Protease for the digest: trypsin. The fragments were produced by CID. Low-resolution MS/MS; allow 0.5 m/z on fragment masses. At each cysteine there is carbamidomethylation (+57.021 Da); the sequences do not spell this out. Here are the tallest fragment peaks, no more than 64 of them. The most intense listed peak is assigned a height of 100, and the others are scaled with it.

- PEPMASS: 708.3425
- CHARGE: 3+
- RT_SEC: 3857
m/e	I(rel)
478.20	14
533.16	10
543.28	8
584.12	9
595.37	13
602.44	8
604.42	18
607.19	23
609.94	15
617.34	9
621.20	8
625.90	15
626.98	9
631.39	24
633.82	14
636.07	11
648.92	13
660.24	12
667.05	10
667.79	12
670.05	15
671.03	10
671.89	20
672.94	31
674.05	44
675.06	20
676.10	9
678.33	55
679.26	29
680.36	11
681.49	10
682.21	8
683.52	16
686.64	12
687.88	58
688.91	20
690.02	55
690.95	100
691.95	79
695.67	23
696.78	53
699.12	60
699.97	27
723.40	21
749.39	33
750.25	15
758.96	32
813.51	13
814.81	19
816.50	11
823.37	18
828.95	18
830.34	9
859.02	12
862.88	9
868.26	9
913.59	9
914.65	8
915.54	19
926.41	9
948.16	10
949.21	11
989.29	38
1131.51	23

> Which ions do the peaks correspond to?
478.20 [y4], 607.19 [y5], 631.39 [b11++], 660.24 [y12++ or y6-H2O], 678.33 [y6], 679.26 [y6 13C], 687.88 [b12++], 723.40 [b13++], 749.39 [y7], 750.25 [y7 13C], 758.96 [b14++], 823.37 [b15++], 859.02 [b16++], 915.54 [b17++], 989.29 [b18++]

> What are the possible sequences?
1. NKEEESSELQSLAAEALM[Oxidation]K	firm, 99%

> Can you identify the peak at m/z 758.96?
m/z 758.96 is labelled b14++, which refers to the first 14 residues (NKEEESSELQSLAA), charge 2+.